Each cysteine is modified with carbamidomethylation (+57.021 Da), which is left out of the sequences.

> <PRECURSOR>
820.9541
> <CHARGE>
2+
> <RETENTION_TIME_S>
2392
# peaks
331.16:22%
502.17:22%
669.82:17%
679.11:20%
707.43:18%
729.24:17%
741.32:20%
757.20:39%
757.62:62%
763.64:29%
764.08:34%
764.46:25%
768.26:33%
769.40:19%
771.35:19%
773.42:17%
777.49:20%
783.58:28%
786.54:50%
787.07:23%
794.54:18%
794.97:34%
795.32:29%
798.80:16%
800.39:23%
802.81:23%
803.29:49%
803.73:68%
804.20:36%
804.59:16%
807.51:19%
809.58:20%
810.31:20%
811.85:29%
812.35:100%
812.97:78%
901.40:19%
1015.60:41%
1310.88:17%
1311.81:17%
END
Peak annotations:
331.16	y3 +PSK
502.17	y5 +GN
771.35	y7 +LR
1015.60	y9 +DE
741.32	b7
1310.88	b12
783.58	y14-18(2+)
812.35	prec-18(2+)
1311.81	b12 isotope
Best hit: GLDIVKDELRGNPSK - 90%
Calculated monoisotopic mass: 1639.8893 Da
Mass error: +2.6 ppm
Share of listed intensity explained: 24%
Bonds covered: 5 of 14
Observed mass: 1639.894 Da
Residues whose order the peaks leave open: G1-K6, L9-R10, G11-N12, P13-K15

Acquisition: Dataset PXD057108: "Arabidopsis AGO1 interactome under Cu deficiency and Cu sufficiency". Species of origin: Arabidopsis thaliana. Experimental condition: strain: Col-0; material: seedlings; time: 12 days growth; extract: Strep-Tactin affinity purification of TST-AGO1 complexes. The peptides result from digestion with trypsin. For these measurements the instrument was Orbitrap Fusion and fragmentation was done by CID. Fragments were measured at unit resolution, so match them within 0.5 m/z.